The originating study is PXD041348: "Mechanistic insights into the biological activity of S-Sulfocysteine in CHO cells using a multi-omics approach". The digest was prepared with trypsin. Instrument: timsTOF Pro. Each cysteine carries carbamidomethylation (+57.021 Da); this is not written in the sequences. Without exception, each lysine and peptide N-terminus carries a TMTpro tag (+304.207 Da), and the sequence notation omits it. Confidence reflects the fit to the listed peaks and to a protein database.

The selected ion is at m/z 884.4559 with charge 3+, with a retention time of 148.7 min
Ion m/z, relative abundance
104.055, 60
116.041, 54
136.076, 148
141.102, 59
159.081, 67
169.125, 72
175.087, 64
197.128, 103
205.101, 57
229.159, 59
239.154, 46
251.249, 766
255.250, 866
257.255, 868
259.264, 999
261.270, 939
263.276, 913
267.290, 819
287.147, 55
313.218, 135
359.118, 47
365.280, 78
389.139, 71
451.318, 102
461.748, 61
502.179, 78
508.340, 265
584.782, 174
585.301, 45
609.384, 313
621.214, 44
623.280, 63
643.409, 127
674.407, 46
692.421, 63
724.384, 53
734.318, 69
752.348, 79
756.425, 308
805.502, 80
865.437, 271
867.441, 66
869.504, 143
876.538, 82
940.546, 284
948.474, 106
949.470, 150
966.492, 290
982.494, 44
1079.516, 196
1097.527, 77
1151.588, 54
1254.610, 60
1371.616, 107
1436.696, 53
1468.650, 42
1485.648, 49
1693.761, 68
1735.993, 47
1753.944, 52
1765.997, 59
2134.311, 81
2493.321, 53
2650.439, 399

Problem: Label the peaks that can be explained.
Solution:
- 451.318: y1 +K
- 508.340: y2 +G
- 609.384: y3 +T
- 756.425: y4 +M(ox)
- 869.504: y5 +L
- 940.546: y6 +A
- 752.348: b4
- 865.437: b5 +I
- 966.492: b6 +T
- 1097.527: b7 +M
- 1485.648: b11
- 692.421: y4-CH4SO
- 948.474: b6-H2O
- 1079.516: b7-H2O
- 104.055: imm(M)

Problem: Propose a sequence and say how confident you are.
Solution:
1. ADCTITMADSDLLALM(ox)TGK - 0.99

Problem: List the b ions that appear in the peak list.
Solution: b4, b5, b6, b7 and b11.

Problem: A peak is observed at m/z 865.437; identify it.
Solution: The peak at m/z 865.437 belongs to b5, i.e. the first 5 residues (ADCTI), charge 1+.

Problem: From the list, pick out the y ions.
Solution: y1, y2, y3, y4, y5 and y6.

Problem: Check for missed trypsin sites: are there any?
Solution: No missed cleavages.